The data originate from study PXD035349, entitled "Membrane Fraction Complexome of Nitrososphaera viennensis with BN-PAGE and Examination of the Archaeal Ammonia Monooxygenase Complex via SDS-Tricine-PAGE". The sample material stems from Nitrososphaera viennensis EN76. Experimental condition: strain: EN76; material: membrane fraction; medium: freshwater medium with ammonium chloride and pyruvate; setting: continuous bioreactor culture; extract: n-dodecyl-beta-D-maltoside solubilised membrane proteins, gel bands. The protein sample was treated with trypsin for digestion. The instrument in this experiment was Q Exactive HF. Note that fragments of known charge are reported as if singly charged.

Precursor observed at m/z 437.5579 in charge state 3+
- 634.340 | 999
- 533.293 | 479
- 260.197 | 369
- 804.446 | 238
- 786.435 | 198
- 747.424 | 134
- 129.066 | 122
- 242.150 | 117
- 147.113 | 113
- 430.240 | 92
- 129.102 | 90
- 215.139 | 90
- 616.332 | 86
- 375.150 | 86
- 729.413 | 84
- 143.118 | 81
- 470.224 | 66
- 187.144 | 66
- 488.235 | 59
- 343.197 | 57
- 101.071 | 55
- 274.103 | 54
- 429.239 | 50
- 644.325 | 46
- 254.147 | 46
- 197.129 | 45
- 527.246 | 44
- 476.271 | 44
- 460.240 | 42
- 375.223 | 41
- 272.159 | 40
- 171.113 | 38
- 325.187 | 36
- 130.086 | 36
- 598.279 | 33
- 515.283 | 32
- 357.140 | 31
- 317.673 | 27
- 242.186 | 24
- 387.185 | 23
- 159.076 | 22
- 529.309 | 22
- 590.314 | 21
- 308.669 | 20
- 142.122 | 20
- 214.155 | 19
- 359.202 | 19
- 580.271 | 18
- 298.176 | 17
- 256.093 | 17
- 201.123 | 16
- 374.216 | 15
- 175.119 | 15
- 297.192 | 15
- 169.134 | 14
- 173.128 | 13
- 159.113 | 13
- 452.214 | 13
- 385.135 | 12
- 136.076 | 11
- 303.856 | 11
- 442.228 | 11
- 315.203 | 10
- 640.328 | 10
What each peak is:
m/z 175.119: y1 +R
m/z 359.202: y3 +SP
m/z 430.240: y4 +A
m/z 529.309: y5 +V
m/z 201.123: b2 +VT
m/z 173.128: a2
m/z 136.076: imm Y
Peptide call: VTEYTTSVASPR
Estimated confidence: probable
Chemical formula: C56H91N15O21; Theoretical neutral mass: 1309.6514 Da; Precursor error: +0.4 ppm; Share of listed intensity explained: 4%; Bond coverage: 5 of 11; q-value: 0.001; Neutral mass: 1309.652 Da